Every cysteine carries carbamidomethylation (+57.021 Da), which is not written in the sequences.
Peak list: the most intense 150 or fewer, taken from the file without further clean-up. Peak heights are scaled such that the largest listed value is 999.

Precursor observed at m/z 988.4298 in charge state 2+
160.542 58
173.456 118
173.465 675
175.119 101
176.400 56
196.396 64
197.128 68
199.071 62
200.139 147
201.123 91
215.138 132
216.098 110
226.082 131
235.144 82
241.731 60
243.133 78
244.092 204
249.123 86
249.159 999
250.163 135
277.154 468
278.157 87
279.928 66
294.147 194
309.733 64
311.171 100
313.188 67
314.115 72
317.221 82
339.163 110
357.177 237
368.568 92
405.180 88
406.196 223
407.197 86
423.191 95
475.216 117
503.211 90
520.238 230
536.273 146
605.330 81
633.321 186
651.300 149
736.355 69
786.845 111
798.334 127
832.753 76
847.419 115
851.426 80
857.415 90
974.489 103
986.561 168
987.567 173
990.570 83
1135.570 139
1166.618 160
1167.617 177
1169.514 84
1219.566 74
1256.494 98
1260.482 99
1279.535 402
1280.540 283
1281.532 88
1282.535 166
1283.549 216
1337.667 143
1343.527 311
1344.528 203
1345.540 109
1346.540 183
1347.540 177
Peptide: YIENISDDDIM[Oxidation]DLEM[Oxidation]K
Posterior probability: 0.99
Lower-ranked matches: none
Elemental formula: C82H130N18O34S2 | Monoisotopic mass: 1974.8438 Da | Error: +0.6 ppm | Backbone bonds with an ion: 10 of 15 | Order taken from the database: Y1-I2, D7-I10, M15-K16
Peak annotations: 249.159 a2 | 277.154 b2 | 1279.535 y11-CH4SO | 1343.527 y11 | 1280.540 y11-CH4SO 13C | 357.177 int IEN | 520.238 b4 | 406.196 b3 | 1344.528 y11 13C | 294.147 y2 | 633.321 b5 | 651.300 y5 | 536.273 y4 | 250.163 a2 13C | 798.334 y6 | 847.419 y7-CH4SO | 339.163 int IEN-H2O | 1345.540 y11 13C2 | 1256.494 y10 | 423.191 y3 | 503.211 b4-NH3 | 1281.532 y11-CH4SO 13C2 | 405.180 y3-H2O | 278.157 b2 13C | 407.197 b3 13C | 605.330 a5

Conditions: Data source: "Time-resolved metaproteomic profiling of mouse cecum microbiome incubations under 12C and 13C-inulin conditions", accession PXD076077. Digestion was done with trypsin. The instrument was Orbitrap Fusion, and the fragmentation method was HCD.